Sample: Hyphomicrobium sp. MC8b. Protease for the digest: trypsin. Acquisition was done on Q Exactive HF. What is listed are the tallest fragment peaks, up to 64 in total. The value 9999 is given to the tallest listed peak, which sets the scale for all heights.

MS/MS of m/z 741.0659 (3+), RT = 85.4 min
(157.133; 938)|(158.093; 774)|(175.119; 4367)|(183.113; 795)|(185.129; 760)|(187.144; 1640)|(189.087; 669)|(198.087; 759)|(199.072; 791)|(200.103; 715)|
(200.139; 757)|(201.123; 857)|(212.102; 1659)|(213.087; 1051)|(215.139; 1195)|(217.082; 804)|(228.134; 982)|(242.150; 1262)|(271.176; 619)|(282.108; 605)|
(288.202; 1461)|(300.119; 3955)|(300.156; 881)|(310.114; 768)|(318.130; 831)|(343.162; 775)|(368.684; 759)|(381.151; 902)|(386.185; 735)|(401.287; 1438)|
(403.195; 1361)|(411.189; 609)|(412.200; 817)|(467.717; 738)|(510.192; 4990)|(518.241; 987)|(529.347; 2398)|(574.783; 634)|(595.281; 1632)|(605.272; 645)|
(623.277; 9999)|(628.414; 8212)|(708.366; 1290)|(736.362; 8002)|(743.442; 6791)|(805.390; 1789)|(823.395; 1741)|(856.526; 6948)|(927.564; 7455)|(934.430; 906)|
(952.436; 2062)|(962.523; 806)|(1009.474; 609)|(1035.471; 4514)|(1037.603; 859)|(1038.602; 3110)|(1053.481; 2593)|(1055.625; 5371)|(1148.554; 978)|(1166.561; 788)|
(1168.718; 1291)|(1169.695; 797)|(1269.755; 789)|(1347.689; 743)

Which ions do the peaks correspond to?
175.119 y1 +R | 288.202 y2 +I | 401.287 y3 +L | 529.347 y4 +Q | 628.414 y5 +V | 743.442 y6 +D | 856.526 y7 +I | 927.564 y8 +A | 1055.625 y9 +Q | 1269.755 y11 +TL | 310.114 b3 +HGD | 381.151 b4 +A | 510.192 b5 +E | 623.277 b6 +I | 736.362 b7 +I | 368.684 b7++ | 823.395 b8 +S | 412.200 b8++ | 952.436 b9 +E | 1053.481 b10 +T | 1166.561 b11 +L | 158.093 y1-NH3 | 271.176 y2-NH3 | 1037.603 y9-H2O | 1038.602 y9-NH3 | 605.272 b6-H2O | 805.390 b8-H2O | 403.195 b8-H2O++ | 934.430 b9-H2O | 467.717 b9-H2O++ | 1035.471 b10-H2O | 518.241 b10-H2O++ | 1148.554 b11-H2O | 574.783 b11-H2O++ | 595.281 a6 | 708.366 a7 | 157.133 int. AI-CO | 183.113 int. IS-H2O | 185.129 int. AI | 187.144 int. TL-CO | 189.087 int. SE-CO | 199.072 int. SE-H2O | 200.103 int. QA | 200.139 int. VQ-CO | 201.123 int. IS | 215.139 int. TL | 217.082 int. SE | 228.134 int. VQ | 242.150 int. LQ | 300.119 int. SET-H2O | 300.156 int. AID | 318.130 int. SET | 343.162 int. DVQ

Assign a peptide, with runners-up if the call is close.
HGDAEIISETLQAIDVQLIR
Probability: 0.99

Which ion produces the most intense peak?
Identity of m/z 623.277: b6 - the first 6 residues (HGDAEI), charge 1+.

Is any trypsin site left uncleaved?
Missed sites: 0.

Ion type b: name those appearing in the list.
b3, b4, b5, b6, b7, b8, b9, b10 and b11.

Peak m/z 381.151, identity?
Ion b4 is the peak at m/z 381.151: the first 4 residues (HGDA), charge 1+.